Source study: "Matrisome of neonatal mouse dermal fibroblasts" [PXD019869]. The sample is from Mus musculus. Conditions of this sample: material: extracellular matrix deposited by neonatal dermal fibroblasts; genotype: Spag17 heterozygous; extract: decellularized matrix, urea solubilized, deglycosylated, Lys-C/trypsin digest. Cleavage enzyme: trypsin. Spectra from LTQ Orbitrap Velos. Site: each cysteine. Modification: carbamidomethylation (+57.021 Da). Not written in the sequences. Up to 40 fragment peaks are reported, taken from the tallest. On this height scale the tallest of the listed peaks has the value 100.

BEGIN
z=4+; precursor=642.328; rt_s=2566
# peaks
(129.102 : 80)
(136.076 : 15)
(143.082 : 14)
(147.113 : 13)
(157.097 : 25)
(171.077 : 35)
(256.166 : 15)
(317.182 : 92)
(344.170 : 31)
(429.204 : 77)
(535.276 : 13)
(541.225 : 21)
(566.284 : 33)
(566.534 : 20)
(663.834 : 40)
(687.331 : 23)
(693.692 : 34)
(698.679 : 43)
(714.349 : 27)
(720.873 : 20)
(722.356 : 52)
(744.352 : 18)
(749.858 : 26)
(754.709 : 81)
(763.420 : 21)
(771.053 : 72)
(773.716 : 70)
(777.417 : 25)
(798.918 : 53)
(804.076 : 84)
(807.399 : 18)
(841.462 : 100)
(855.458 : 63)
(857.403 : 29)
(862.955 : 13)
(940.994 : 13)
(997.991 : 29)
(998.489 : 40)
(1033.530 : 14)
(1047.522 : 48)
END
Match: GVVGLP(ox)GQRGERGFP(ox)GLP(ox)GPSGEP(ox)GK (prob. 30%) / another sequence or form (prob. 70%)
Precursor neutral mass: 2565.283 Da
Matched peaks: 147.113 y1; 317.182 y3; 687.331 y7; 344.170 y7 2+; 744.352 y8; 857.403 y9; 429.204 y9 2+; 714.349 y21 3+; 771.053 y23 3+; 804.076 y24 3+; 157.097 b2; 256.166 b3; 798.918 b16 2+; 855.458 b17 2+; 807.399 b25 3+; 129.102 a2; 143.082 int(P(ox)G-CO); 171.077 int(P(ox)G); 541.225 int(P(ox)GPSGE)